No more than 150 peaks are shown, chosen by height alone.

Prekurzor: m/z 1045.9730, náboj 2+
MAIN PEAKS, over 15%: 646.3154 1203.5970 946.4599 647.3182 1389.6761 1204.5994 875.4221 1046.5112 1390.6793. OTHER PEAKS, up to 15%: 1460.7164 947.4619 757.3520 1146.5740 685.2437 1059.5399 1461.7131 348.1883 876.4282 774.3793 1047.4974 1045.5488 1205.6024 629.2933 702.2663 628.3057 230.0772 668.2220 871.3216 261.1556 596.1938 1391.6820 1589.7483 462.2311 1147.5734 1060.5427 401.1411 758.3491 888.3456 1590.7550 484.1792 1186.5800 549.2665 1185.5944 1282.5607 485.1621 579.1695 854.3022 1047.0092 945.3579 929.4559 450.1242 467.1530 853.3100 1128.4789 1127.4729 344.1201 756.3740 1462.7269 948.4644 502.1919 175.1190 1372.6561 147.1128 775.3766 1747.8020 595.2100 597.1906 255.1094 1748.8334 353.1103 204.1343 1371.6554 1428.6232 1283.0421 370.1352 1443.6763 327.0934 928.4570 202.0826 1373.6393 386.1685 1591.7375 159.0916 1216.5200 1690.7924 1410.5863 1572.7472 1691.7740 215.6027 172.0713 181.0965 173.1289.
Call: NDNGTEAWGSIATQPSNSGGK, confident
Mods: none; Chemical formula: C85H131N27O35; Calculated mass: 2089.9301 Da; Precursor error: +0.6 ppm; Protein match: Trinucleotide repeat-containing gene 6C protein (Tnrc6c, Q3UHC0); Organism: Mus musculus
Ion assignments:
y1 147.1128
imm. W 159.0916
NG internal 172.0713
a2 202.0826
y2 204.1343
b2 230.0772
y3 261.1556
b3-NH3 327.0934
b3 344.1201
y4 348.1883
PSNS internal 386.1685
b4 401.1411
y5 462.2311
b5-H2O 484.1792
b5-NH3 485.1621
b5 502.1919
y6 549.2665
y7-H2O 628.3057
y7-NH3 629.2933
y7 646.3154
y7 iso1 647.3182
b7-NH3 685.2437
b7 702.2663
y8-NH3 757.3520
y8-NH3 iso1 758.3491
y8 774.3793
y8 iso1 775.3766
b8-NH3 871.3216
y9 875.4221
y9 iso1 876.4282
b8 888.3456
y10-H2O 928.4570
y10 946.4599
y10 iso1 947.4619
y10 iso2 948.4644
y11 1059.5399
y11 iso1 1060.5427
b11-H2O 1127.4729
b11-H2O iso1 1128.4789
y12 1146.5740
y12 iso1 1147.5734
y13-H2O 1185.5944
y13-NH3 1186.5800
y13 1203.5970
y13 iso1 1204.5994
y13 iso2 1205.6024
b12 1216.5200
y14-H2O 1371.6554
y14-NH3 1372.6561
y14 1389.6761
y14 iso1 1390.6793
y14 iso2 1391.6820
y15-NH3 1443.6763
y15 1460.7164
y15 iso1 1461.7131
y15 iso2 1462.7269
y16 1589.7483
y16 iso1 1590.7550
y17 1690.7924

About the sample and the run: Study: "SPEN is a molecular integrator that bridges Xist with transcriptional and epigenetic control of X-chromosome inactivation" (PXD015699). The sample comes from Mus musculus. Proteins were cut into peptides with trypsin. Instrument used: Q Exactive HF-X. Fragmentation used: HCD.